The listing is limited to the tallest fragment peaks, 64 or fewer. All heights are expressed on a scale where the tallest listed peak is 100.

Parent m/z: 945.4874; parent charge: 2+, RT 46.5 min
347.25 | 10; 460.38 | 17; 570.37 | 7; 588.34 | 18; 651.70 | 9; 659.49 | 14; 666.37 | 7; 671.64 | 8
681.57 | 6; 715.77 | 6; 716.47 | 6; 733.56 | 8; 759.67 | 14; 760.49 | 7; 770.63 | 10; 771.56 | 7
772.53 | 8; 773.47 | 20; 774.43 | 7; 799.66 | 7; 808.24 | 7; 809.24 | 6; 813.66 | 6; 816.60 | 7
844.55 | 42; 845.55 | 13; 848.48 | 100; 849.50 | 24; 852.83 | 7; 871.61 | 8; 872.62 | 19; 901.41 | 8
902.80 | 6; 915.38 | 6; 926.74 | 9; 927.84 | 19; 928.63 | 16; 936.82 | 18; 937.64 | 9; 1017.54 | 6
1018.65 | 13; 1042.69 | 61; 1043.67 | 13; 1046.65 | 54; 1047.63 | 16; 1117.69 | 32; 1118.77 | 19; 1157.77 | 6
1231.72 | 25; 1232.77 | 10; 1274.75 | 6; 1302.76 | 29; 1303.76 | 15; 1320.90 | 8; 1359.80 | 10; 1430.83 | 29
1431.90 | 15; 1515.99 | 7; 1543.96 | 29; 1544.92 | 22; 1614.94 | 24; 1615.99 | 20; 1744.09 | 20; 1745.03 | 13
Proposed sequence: GRELNYDVVANAGALAEK (prob. 99%)
Mods: none | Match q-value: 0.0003 | Neutral mass: 1888.960 Da
Assigned peaks:
m/z 848.48: b7
m/z 1042.69: y11
m/z 1046.65: b9
m/z 844.55: y9
m/z 1117.69: b10
m/z 1430.83: b14
m/z 1302.76: b12
m/z 1543.96: b15
m/z 1231.72: b11
m/z 849.50: b7 M+1
m/z 1614.94: b16
m/z 1544.92: b15 M+1
m/z 1615.99: b16 M+1
m/z 1744.09: b17
m/z 773.47: y8
m/z 872.62: b17(2+)
m/z 1118.77: b10 M+1
m/z 936.82: parent-H2O(2+)
m/z 588.34: y6
m/z 460.38: y4
m/z 1047.63: b9 M+1
m/z 1431.90: b14 M+1
m/z 659.49: y7
m/z 1018.65: a9
m/z 845.55: y9 M+1
m/z 1043.67: y11 M+1
m/z 1745.03: b17 M+1
m/z 1359.80: b13
m/z 1232.77: b11 M+1
m/z 347.25: y3
m/z 772.53: b15(2+)
m/z 733.56: b6
m/z 1320.90: y13
m/z 808.24: b16(2+)
m/z 1515.99: a15
m/z 1274.75: a12
m/z 716.47: b6-NH3
m/z 1157.77: y12

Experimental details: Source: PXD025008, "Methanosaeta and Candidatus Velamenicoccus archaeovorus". The sample: run type: fraction series; organism: Methanosaeta and Candidatus Velamenicoccus archaeovorus (enrichment culture); material: cells; medium: methanogenic medium with limonene as carbon source; fraction: gel slice 10. Enzyme used for proteolysis: trypsin. Fragmentation: CID; instrument: LTQ Orbitrap Velos. Low-resolution MS/MS; allow 0.5 m/z on fragment masses.